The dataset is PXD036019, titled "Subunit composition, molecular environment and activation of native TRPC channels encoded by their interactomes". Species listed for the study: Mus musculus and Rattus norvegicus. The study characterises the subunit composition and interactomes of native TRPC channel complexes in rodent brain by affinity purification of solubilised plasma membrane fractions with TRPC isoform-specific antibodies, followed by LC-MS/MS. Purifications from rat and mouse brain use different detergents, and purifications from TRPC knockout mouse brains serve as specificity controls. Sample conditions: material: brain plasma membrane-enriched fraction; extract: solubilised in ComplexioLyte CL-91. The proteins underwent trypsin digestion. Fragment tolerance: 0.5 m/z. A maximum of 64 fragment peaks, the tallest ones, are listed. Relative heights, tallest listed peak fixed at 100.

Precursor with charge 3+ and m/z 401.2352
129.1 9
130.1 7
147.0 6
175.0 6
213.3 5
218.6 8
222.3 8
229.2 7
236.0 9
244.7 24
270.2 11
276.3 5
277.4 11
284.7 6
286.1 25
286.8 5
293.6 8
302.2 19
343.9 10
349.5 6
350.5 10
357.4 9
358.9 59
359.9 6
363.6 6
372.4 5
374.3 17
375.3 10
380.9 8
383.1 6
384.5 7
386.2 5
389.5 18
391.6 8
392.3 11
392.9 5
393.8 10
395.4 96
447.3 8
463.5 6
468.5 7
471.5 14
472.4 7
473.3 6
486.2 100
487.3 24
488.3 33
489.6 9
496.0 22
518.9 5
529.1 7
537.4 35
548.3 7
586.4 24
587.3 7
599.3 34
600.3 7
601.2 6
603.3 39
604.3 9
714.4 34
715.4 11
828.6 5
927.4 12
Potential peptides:
1. LRSEIDNVKK | 0.90
2. FKPDAGVLLNK | 0.05
Elemental formula: C51H92N16O17
Calculated monoisotopic mass: 1200.6826 Da
Mass error: +0.9 ppm
Labelled peaks (first sequence): 147.0 -> y(1), 374.3 -> y(3), 488.3 -> y(4), 244.7 -> y(4)^2+, 603.3 -> y(5), 302.2 -> y(5)^2+, 358.9 -> y(6)^2+, 270.2 -> b(2), 486.2 -> b(4), 599.3 -> b(5), 714.4 -> b(6), 927.4 -> b(8), 129.1 -> y(1)-H2O, 395.4 -> p-H2O^3+, 487.3 -> b(4) 13C, 600.3 -> b(5) 13C, 604.3 -> y(5) 13C, 715.4 -> b(6) 13C